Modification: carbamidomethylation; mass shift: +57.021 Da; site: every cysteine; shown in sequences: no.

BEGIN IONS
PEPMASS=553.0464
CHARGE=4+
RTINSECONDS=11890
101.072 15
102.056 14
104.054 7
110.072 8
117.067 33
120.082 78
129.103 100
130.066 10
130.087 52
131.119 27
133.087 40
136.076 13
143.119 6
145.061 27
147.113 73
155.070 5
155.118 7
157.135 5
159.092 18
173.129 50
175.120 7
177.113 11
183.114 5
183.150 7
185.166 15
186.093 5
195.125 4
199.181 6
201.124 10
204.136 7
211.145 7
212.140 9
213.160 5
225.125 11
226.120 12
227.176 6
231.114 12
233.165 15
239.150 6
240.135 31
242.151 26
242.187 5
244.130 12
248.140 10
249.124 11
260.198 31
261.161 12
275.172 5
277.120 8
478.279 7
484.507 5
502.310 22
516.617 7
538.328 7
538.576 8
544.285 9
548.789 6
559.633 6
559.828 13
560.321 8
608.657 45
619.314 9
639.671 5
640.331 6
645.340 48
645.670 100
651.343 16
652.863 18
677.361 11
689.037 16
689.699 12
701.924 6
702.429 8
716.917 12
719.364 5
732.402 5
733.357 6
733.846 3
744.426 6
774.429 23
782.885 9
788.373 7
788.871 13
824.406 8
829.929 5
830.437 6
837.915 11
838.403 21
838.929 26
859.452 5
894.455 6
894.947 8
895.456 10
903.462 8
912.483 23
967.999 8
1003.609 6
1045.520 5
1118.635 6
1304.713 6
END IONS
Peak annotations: 129.103 y1-H2O | 120.082 imm F | 147.113 y1 | 130.087 y1-NH3 | 173.129 SL-CO internal | 608.657 y14(3+) | 117.067 a2 | 260.198 y2 | 240.135 b3-H2O | 145.061 b2 | 242.151 LQ internal | 774.429 y12(2+) | 912.483 y14(2+) | 502.310 y8(2+) | 652.863 y10(2+) | 159.092 imm W | 689.037 y16(3+) | 651.343 y15(3+) | 101.072 imm Q | 185.166 IV-CO internal | 102.056 imm E | 559.828 y9(2+) | 716.917 y11(2+) | 244.130 DK internal | 249.124 FE-CO internal | 201.124 SL internal | 967.999 y15-NH3(2+) | 903.462 y14-H2O(2+) | 277.120 FE internal | 104.054 imm M | 183.150 PI-CO internal | 516.617 y12(3+) | 211.145 PI internal | 478.279 y11(3+) | 1304.713 y10 | 548.789 precursor-NH3(4+) | 1003.609 y8 | 830.437 y13-NH3(2+) | 1118.635 y9 | 559.633 y13(3+) | 213.160 IV internal | 829.929 y13-H2O(2+) | 183.114 SL-H2O internal | 242.187 y2-H2O
Candidates:
* GSLQFEDKWDFMRPIVLK, 0.99
Modified residues: none; Molecular formula: C103H157N25O27S; Error: +7.4 ppm; Explained intensity: 58%; Bonds covered: 11 of 17; Protein: Cullin-5 (CUL5, Q93034); Observed mass: 2208.156 Da; Residues whose order the peaks leave open: G1-S2, F11-V16

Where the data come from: This sample is of Homo sapiens origin. Protease for the digest: trypsin. Frag. method: HCD.